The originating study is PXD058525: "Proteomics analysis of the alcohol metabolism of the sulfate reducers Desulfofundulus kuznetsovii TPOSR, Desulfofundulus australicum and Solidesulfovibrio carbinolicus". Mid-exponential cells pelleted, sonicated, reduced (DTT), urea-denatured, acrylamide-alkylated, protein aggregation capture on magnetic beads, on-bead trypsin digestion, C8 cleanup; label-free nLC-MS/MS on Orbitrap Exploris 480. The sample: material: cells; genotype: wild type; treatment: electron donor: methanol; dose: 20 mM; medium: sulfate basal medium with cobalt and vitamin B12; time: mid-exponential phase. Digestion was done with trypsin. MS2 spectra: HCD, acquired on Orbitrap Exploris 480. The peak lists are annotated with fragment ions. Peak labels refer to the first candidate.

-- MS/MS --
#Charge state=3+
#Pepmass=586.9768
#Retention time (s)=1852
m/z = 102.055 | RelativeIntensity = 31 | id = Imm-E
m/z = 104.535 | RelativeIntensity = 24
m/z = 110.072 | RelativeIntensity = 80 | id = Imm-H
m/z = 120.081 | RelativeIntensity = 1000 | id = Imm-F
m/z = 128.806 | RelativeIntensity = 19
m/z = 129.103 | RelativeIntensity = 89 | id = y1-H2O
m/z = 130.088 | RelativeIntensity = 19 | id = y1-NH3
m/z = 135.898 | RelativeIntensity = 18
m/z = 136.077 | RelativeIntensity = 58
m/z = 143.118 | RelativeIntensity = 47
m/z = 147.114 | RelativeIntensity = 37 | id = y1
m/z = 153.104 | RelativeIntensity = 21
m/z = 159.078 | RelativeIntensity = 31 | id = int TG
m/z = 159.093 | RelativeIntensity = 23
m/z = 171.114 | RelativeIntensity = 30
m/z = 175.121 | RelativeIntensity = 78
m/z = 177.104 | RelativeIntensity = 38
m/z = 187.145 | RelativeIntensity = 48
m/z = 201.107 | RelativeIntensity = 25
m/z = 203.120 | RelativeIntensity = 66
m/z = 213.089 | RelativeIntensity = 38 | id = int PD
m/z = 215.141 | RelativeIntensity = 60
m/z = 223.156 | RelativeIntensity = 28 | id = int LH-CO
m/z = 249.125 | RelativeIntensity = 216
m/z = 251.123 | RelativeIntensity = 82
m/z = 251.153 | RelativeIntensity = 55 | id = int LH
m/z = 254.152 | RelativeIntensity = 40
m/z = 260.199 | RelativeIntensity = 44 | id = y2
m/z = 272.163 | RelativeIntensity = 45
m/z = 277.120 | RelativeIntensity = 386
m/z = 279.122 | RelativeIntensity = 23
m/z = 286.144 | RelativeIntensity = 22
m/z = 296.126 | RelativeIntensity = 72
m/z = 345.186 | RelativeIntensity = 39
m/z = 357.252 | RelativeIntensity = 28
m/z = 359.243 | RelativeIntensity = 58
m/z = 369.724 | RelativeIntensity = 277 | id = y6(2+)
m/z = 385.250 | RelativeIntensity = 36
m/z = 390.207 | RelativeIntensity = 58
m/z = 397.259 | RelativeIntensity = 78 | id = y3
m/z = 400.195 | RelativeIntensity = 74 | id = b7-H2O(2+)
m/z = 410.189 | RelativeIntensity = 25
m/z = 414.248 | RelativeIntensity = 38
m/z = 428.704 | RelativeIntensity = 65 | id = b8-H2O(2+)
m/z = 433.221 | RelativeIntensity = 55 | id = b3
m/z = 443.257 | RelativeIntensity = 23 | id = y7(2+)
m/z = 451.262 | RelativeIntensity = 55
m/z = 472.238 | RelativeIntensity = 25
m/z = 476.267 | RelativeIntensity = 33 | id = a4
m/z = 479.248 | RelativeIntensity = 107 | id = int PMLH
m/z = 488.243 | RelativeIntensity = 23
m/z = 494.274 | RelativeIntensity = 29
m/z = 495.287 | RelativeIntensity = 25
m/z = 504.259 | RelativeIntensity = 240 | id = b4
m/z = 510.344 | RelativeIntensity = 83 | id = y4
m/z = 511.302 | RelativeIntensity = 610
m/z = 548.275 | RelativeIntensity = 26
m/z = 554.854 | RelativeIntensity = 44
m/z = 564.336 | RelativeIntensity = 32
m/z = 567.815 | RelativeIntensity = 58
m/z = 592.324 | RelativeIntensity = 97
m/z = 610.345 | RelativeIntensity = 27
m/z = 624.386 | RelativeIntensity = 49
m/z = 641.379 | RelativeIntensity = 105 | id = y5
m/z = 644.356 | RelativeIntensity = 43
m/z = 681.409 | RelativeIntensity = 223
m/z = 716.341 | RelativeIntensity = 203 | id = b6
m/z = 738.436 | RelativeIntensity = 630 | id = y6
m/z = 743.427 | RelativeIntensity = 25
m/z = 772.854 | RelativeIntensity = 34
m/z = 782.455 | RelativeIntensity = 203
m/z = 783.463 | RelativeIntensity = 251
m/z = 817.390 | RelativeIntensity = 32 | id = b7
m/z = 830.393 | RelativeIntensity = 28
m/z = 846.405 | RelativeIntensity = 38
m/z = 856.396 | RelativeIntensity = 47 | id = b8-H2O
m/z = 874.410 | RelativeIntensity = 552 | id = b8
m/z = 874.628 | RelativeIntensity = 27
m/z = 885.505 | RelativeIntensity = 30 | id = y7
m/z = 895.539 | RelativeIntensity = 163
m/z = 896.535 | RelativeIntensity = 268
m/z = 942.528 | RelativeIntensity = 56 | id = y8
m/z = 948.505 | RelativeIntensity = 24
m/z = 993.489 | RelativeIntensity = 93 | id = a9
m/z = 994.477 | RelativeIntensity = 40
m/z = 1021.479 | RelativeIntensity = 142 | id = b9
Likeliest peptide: RFEAPDTGFPMLHLK
Reliability: 99%
Alternative assignments: -
Modified residues: none | Molecular formula: C81H123N21O21S | Share of listed intensity explained: 51% | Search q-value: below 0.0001 | Protein match: YkgJ family cysteine cluster protein (C3Y92_08845, A0A4P6HKY8) | Stretches of unproven order: R1-E3, P5-D6
Probably mixed in: FELTGLPPAAR/2 at m/z 586.33, with 175.121 (y1); 277.120 (b2); 390.207 (b3); 414.248 (y4); 511.302 (y5); 548.275 (b5); 624.386 (y6); 681.409 (y7); 782.455 (y8); 895.539 (y9)